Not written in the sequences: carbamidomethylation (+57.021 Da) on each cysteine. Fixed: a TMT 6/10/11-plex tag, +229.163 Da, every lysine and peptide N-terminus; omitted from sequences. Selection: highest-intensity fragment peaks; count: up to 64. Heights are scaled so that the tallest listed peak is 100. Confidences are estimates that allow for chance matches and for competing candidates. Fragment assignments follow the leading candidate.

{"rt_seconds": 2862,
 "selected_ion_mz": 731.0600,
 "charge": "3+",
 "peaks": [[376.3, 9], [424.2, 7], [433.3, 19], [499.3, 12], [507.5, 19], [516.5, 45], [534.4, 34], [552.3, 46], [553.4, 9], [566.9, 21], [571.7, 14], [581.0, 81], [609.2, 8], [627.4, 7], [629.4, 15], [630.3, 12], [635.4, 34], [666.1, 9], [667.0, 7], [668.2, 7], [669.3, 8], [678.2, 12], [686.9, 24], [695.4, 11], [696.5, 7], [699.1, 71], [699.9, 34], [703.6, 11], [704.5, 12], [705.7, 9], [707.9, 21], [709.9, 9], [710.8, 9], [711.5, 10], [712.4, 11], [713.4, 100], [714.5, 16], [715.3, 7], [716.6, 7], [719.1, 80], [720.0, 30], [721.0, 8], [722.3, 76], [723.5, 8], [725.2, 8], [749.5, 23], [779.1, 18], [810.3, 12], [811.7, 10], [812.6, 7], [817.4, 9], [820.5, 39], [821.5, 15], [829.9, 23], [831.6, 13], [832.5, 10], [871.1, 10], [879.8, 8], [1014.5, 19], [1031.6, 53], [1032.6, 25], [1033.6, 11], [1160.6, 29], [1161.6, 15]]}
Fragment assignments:
- y1, 376.3
- b2, 424.2
- y2, 433.3
- y8^2+, 516.5
- y3, 534.4
- b3, 552.3
- b3 isotope, 553.4
- b9^2+, 581.0
- b10^2+, 629.4
- y4, 635.4
- b12^2+, 722.3
- precursor-H2O^3+, 725.2
- y5, 749.5
- b13^2+, 779.1
- b6, 817.4
- y6, 820.5
- y6 isotope, 821.5
- b14^2+, 829.9
- b15-H2O^2+, 871.1
- b15^2+, 879.8
- b8-H2O or y8-NH3, 1014.5
- y8, 1031.6
- b9, 1160.6
- b9 isotope, 1161.6
Suggested sequence: GHQPPASQQPNANTTGK
Conf.: 0.99
PTMs: only the fixed ones
Intensity explained: 47%
Bond coverage: 11 of 16
Precursor neutral mass: 2190.158 Da
Stretches of unproven order: G1-H2, P4-A6, S7-Q9

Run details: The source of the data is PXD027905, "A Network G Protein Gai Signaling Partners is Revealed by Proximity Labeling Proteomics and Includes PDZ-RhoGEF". Species sampled: Homo sapiens. Proteins were digested with trypsin. Recorded with CID fragmentation (instrument: Orbitrap Fusion). Fragments were measured at unit resolution, so match them within 0.5 m/z.